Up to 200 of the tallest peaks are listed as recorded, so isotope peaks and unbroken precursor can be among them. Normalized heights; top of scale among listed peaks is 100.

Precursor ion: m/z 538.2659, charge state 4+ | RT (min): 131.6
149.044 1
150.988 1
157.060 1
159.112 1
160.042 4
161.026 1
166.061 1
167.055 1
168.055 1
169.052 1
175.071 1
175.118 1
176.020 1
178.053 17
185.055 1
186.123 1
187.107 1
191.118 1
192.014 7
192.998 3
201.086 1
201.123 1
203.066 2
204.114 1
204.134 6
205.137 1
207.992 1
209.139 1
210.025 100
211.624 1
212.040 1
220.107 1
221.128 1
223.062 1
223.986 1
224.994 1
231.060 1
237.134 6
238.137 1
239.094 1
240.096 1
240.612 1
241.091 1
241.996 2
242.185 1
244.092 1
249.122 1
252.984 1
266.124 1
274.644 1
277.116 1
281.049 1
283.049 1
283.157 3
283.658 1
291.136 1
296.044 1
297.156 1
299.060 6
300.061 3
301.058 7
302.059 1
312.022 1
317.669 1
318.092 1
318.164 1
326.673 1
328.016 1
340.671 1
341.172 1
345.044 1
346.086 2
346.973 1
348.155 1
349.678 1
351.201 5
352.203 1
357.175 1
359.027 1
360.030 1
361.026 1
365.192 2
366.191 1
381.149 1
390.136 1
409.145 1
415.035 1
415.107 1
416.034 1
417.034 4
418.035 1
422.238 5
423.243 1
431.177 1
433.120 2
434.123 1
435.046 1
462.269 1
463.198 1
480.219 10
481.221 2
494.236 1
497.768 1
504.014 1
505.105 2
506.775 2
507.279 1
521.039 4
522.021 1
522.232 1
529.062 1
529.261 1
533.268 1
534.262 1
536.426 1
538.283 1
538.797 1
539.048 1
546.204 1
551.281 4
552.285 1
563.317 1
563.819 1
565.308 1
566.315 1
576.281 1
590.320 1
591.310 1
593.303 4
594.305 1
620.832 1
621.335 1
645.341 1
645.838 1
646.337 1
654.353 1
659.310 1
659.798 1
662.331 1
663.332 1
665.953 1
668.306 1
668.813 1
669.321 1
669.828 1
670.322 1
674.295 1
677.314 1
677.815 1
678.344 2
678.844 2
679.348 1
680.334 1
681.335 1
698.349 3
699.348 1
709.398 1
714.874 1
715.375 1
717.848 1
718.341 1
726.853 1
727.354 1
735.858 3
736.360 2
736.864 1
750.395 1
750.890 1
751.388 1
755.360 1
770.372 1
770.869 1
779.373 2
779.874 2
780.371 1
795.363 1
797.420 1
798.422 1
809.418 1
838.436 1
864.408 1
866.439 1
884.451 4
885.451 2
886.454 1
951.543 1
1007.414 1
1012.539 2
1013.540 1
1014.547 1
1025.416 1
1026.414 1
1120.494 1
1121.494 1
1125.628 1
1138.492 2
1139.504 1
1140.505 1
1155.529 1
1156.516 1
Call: VHQDLSDDDIKSVFEAFGK, 99%
Modifications: none
Molecular formula: C95H144N24O33
Explained intensity: 35%
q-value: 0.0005
Neutral mass: 2149.034 Da
Stretches of unproven order: V1-H2, G18-K19
Fragment ions:
480.22  b4
237.13  b2
204.13  y2
422.24  y4
351.20  y3
551.28  y5
884.45  y8
593.30  b5
698.35  y6
735.86  y13^2
779.37  y14^2
346.09  int DDD
481.22  b4 isotope
678.84  y12^2 isotope
885.45  y8 isotope
779.87  y14^2 isotope
1012.54  y9
365.19  b3
678.34  y12^2
506.78  y9^2
736.36  y13^2 isotope
433.12  int SDDD
1138.49  b10
381.15  int HQD
1025.42  b9
423.24  y4 isotope
533.27  y5-H2O
699.35  y6 isotope
668.31  b12-H2O^2
186.12  y2-H2O
594.31  b5 isotope
680.33  b6
780.37  y14^2 2nd isotope
1013.54  y9 isotope
797.42  y7
340.67  b6^2
552.29  y5 isotope
565.31  a5
563.32  y10^2
240.61  b4^2
677.31  b12^2
1139.50  b10 isotope
209.14  a2
507.28  y9^2 isotope
718.34  b13-NH3^2
620.83  y11^2
717.85  b13-H2O^2
348.16  int FEA
621.34  y11^2 isotope
352.20  y3 isotope
668.81  b12-H2O^2 isotope
187.11  y2-NH3
736.86  y13^2 2nd isotope
727.35  b13^2 isotope
563.82  y10^2 isotope
238.14  b2 isotope
726.85  b13^2
886.45  y8 2nd isotope
679.35  y12^2 2nd isotope
866.44  y8-H2O
1120.49  b10-H2O
576.28  b5-NH3
1026.41  b9 isotope
681.34  b6 isotope
462.27  int KSVF
318.09  int SDD
770.37  y14-H2O^2
669.32  b12-H2O^2 2nd isotope
795.36  b7
494.24  int HQDL
669.83  b12-H2O^2 3rd isotope
1125.63  y10
357.18  int QDL
349.68  y6^2
205.14  y2 isotope
770.87  y14-H2O^2 isotope
297.16  b5^2
798.42  y7 isotope
677.82  b12^2 isotope
566.32  a5 isotope
434.12  int SDDD isotope
1121.49  b10-H2O isotope
341.17  b6^2 isotope
1014.55  y9 2nd isotope
211.62  y4^2
431.18  int DLSD
497.77  y9-H2O^2
1140.51  b10 2nd isotope

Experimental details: Organisms in this study: Homo sapiens and Mus musculus. The peptides come from proteins digested with trypsin. The instrument in this experiment was Q Exactive.